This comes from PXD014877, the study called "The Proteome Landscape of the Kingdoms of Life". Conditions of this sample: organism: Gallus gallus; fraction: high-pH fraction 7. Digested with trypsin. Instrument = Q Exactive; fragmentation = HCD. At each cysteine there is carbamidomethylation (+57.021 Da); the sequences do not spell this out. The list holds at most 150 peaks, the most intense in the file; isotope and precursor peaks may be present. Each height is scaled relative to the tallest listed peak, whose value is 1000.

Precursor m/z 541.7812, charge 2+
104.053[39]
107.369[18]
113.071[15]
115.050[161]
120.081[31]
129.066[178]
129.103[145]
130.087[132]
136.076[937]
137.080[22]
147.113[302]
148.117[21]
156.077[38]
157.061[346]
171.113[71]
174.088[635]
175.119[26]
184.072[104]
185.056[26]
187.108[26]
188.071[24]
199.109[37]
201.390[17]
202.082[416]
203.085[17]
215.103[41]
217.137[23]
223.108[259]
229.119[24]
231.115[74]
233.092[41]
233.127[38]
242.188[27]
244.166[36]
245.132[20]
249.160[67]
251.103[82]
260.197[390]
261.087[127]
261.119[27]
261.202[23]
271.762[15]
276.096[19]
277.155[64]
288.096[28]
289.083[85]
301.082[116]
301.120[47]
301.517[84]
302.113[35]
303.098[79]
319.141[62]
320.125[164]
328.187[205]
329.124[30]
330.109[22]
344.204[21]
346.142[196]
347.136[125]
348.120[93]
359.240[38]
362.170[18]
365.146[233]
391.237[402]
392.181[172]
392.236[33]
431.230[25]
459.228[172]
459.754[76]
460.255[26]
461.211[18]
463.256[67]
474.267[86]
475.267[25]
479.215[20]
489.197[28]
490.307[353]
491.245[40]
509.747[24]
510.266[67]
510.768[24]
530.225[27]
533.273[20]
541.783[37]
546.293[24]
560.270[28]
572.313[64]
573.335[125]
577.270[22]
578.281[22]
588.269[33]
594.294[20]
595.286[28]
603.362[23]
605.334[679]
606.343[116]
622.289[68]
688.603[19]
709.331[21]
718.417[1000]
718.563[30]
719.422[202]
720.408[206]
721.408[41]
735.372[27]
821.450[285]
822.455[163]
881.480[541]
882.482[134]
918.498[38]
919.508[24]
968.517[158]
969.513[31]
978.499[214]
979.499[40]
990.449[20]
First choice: NSYLDVMLK
Match probability: 99%
Modified residues: none; Formula: C48H79N11O15S; Calculated mass: 1081.5478 Da; Precursor error: +0.1 ppm; Backbone bonds with an ion: 8 of 8; Order not shown by the fragments: none
Ions assigned:
104.053 immonium M
129.103 y1-H2O
130.087 y1-NH3
136.076 immonium Y
137.080 immonium Y M+1
147.113 y1
148.117 y1 M+1
174.088 a2
184.072 b2-H2O
185.056 b2-NH3
187.108 internal DV-CO
202.082 b2
203.085 b2 M+1
215.103 internal DV
217.137 internal ML-CO
223.108 internal SY-CO
229.119 internal LD
231.115 internal VM
233.092 internal SY-H2O
242.188 y2-H2O
245.132 internal ML
249.160 internal YL-CO
251.103 internal SY
260.197 y2
261.202 y2 M+1
277.155 internal YL
328.187 internal LDV
346.142 internal DVM
347.136 b3-H2O
348.120 b3-NH3
365.146 b3
391.237 y3
392.181 internal YLD
459.228 internal LDVM
479.215 internal SYLD
490.307 y4
533.273 p-NH3 2+
541.783 p 2+
605.334 y5
606.343 y5 M+1
718.417 y6
719.422 y6 M+1
881.480 y7
882.482 y7 M+1
968.517 y8
969.513 y8 M+1
Probably mixed in: YPTFVDALR (2+), giving y1 175.119, y3 359.240, b3 362.170, y4 474.267, y5 573.335, y6 720.408, y7 821.450